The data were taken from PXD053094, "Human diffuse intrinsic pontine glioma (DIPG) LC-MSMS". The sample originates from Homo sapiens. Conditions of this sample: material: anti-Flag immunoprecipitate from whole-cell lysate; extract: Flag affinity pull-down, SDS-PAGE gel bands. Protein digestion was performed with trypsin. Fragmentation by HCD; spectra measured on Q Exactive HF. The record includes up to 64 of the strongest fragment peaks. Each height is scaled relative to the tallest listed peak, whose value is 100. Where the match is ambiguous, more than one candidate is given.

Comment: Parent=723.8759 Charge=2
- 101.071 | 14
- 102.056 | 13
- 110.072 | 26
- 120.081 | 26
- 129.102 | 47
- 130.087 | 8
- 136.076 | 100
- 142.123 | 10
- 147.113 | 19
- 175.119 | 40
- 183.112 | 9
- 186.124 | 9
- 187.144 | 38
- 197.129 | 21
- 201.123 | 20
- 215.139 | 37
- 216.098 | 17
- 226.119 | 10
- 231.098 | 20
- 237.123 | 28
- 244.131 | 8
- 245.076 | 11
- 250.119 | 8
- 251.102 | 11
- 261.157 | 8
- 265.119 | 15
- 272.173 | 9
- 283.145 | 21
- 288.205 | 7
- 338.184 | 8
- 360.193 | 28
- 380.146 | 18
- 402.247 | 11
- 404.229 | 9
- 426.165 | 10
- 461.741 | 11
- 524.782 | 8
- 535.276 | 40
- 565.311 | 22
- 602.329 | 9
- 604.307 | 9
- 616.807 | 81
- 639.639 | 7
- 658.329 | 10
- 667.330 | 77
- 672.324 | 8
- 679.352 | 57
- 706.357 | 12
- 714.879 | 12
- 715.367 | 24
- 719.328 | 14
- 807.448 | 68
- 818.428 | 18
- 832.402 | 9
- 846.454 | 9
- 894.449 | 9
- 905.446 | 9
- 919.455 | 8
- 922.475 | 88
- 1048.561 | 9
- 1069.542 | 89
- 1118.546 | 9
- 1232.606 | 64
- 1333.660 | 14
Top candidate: ITYFDKNYNLR (very high)
Modifications: none
Calculated monoisotopic mass: 1445.7303 Da
Error: +4.8 ppm
Matched intensity: 69%
Organism: Homo sapiens
Annotation: 175.12 -> y1; 288.21 -> y2; 402.25 -> y3; 565.31 -> y4; 679.35 -> y5; 807.45 -> y6; 404.23 -> y6^2; 922.48 -> y7; 461.74 -> y7^2; 1069.54 -> y8; 535.28 -> y8^2; 1232.61 -> y9; 616.81 -> y9^2; 1333.66 -> y10; 667.33 -> y10^2; 215.14 -> b2; 905.45 -> y7-NH3; 658.33 -> y10-H2O^2; 197.13 -> b2-H2O; 360.19 -> b3-H2O; 187.14 -> a2; 715.37 -> precursor-NH3^2; 237.12 -> internal TY-CO; 244.13 -> internal DK; 265.12 -> internal TY; 426.17 -> internal YFD; 120.08 -> Imm-F; 136.08 -> Imm-Y